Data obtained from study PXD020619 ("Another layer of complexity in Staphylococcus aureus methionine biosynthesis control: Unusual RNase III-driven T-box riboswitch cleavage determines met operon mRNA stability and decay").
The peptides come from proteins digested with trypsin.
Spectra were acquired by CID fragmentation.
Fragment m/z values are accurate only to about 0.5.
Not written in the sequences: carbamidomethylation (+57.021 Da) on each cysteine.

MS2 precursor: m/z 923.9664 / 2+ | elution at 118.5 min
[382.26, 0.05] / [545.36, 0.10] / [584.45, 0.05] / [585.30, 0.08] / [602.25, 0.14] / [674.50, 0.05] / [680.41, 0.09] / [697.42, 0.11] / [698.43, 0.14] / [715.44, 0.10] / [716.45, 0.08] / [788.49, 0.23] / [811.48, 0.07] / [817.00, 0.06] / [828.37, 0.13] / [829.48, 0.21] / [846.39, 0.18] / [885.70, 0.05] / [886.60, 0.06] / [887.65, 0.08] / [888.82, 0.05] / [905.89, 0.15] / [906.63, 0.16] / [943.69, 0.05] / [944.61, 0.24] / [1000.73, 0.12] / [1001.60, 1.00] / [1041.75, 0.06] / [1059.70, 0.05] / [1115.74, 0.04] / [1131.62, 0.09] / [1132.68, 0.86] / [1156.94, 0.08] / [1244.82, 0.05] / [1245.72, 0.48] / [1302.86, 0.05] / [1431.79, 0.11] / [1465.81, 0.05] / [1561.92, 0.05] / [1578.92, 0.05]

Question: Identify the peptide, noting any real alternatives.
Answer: LTSNWLMGGVNEYLNK(+8)
Est. probability: 99%

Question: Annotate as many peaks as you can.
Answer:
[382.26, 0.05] [y3] / [545.36, 0.10] [y4] / [584.45, 0.05] [b5-H2O] / [585.30, 0.08] [b5-NH3] / [602.25, 0.14] [b5] / [674.50, 0.05] [y5] / [680.41, 0.09] [none] / [697.42, 0.11] [b6-H2O] / [698.43, 0.14] [b6-NH3] / [715.44, 0.10] [b6] / [716.45, 0.08] [none] / [788.49, 0.23] [y6] / [811.48, 0.07] [none] / [817.00, 0.06] [y14(2+)] / [828.37, 0.13] [b7-H2O] / [829.48, 0.21] [b7-NH3] / [846.39, 0.18] [b7] / [885.70, 0.05] [none] / [886.60, 0.06] [b8-NH3] / [887.65, 0.08] [y7] / [888.82, 0.05] [y7 M+1] / [905.89, 0.15] [none] / [906.63, 0.16] [none] / [943.69, 0.05] [none] / [944.61, 0.24] [y8] / [1000.73, 0.12] [none] / [1001.60, 1.00] [y9] / [1041.75, 0.06] [none] / [1059.70, 0.05] [b10] / [1115.74, 0.04] [y10-NH3] / [1131.62, 0.09] [none] / [1132.68, 0.86] [y10] / [1156.94, 0.08] [none] / [1244.82, 0.05] [none] / [1245.72, 0.48] [y11] / [1302.86, 0.05] [b12] / [1431.79, 0.11] [y12] / [1465.81, 0.05] [b13] / [1561.92, 0.05] [b14-NH3] / [1578.92, 0.05] [b14]

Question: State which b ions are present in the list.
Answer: b5, b6, b7, b10, b12, b13 and b14.